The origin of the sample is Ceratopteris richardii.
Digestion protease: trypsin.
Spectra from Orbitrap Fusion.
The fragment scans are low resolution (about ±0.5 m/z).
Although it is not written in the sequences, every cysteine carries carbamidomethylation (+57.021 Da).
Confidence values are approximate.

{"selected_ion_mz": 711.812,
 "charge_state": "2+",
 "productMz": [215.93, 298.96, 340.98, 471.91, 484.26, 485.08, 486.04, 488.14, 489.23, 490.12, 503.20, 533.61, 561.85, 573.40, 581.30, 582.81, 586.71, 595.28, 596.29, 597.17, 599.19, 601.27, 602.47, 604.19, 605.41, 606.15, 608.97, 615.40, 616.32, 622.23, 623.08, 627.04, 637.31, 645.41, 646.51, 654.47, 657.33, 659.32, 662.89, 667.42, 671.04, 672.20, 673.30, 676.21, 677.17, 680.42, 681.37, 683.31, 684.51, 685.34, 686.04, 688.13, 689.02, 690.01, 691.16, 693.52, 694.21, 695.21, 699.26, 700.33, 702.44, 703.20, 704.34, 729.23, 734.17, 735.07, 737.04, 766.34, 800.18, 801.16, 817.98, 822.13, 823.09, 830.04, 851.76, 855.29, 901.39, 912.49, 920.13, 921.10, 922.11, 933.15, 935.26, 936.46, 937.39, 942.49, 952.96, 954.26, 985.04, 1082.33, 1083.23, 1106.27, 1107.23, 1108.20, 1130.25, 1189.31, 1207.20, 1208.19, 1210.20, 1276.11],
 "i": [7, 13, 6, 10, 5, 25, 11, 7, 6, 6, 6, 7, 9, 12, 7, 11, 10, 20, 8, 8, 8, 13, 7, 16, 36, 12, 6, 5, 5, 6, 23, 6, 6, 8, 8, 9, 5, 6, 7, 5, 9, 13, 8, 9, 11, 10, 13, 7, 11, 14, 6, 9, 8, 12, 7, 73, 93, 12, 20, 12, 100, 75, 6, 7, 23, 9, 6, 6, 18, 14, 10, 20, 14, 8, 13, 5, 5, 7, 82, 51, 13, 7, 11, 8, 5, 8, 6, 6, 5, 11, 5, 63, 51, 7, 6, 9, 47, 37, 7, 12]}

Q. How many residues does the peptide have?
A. Number of residues: 11.

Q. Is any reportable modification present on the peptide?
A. None.

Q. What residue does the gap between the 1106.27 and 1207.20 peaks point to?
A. Peak-to-peak difference 100.93; matches threonine (T), residue mass 101.05.

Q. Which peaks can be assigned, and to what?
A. 605.41 [y5] | 734.17 [y6] | 920.13 [y7] | 1106.27 [y8] | 1207.20 [y9] | 604.19 [y9++] | 215.93 [b2] | 503.20 [b4] | 817.98 [b6] | 933.15 [b7] | 1189.31 [y9-H2O] | 298.96 [b3-H2O] | 485.08 [b4-H2O] | 671.04 [b5-H2O] | 672.20 [b5-NH3] | 800.18 [b6-H2O] | 1130.25 [b9-NH3] | 702.44 [precursor-H2O++] | 735.07 [y6 13C] | 921.10 [y7 13C] | 1107.23 [y8 13C] | 1208.19 [y9 13C]

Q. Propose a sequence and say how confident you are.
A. {"NTTWWEDDVEK": "99%"}

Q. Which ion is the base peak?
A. m/z 702.44 is assigned as precursor-H2O++, that is, the whole peptide after loss of water.

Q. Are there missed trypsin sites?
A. The peptide contains none.